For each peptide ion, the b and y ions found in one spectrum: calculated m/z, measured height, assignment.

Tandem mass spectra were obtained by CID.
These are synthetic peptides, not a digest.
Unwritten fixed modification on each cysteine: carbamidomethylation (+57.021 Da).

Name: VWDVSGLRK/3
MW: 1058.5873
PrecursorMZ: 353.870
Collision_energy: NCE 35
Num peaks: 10
147.113 1 y1
280.679 2 y5²⁺
286.155 10 b2
330.214 12 y6²⁺
387.727 69 y7²⁺
401.182 3 b3
473.319 2 y4
480.767 100 y8²⁺
560.352 5 y5
659.420 1 y6

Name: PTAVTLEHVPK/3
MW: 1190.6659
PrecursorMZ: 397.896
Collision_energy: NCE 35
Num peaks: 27
147.113 8 y1
172.121 2 y3²⁺
199.108 24 b2
240.650 36 y4²⁺
244.166 47 y2
270.145 6 b3
305.171 7 y5²⁺
343.234 25 y3
361.713 13 y6²⁺
369.213 16 b4
412.237 35 y7²⁺
425.227 46 b8²⁺
461.771 47 y8²⁺
470.261 18 b5
474.761 32 b9²⁺
480.293 30 y4
497.290 100 y9²⁺
523.287 9 b10²⁺
547.814 93 y10²⁺
583.345 12 b6
609.336 33 y5
712.388 8 b7
722.420 14 y6
823.467 24 y7
849.446 6 b8
922.536 4 y8
948.515 5 b9

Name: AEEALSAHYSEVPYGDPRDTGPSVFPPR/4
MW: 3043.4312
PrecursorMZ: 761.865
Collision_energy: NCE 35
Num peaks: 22
516.293 3 y4
586.625 69 y16³⁺
594.762 10 b11²⁺
619.648 7 y17³⁺
644.296 22 b12²⁺
663.352 39 y12²⁺
692.823 3 b13²⁺
746.027 1 y20³⁺
749.376 6 y14²⁺
815.393 1 y22³⁺
830.908 7 y15²⁺
844.403 4 y23³⁺
860.378 3 b16²⁺
879.434 100 y16²⁺
882.098 3 y24³⁺
892.745 3 b25³⁺
905.777 3 y25³⁺
928.968 2 y17²⁺
948.791 11 y26³⁺
993.489 1 y18²⁺
1188.517 9 b11
1287.585 15 b12

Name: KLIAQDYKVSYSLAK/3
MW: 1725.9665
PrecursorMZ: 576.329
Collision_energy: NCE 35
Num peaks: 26
242.186 1 b2
355.270 2 b3
384.219 1 y7²⁺
418.266 1 y4
426.307 2 b4
448.266 4 y8²⁺
480.779 1 b8²⁺
529.798 55 y9²⁺
530.313 65 b9²⁺
554.366 2 b5
581.329 2 y5
587.311 1 y10²⁺
651.340 4 y11²⁺
668.361 18 y6
669.393 51 b6
686.859 12 y12²⁺
743.401 65 y13²⁺
755.419 2 b13²⁺
767.430 28 y7
790.938 6 b14²⁺
799.943 100 y14²⁺
832.456 7 b7
895.525 3 y8
960.551 3 b8
1058.588 1 y9
1059.620 1 b9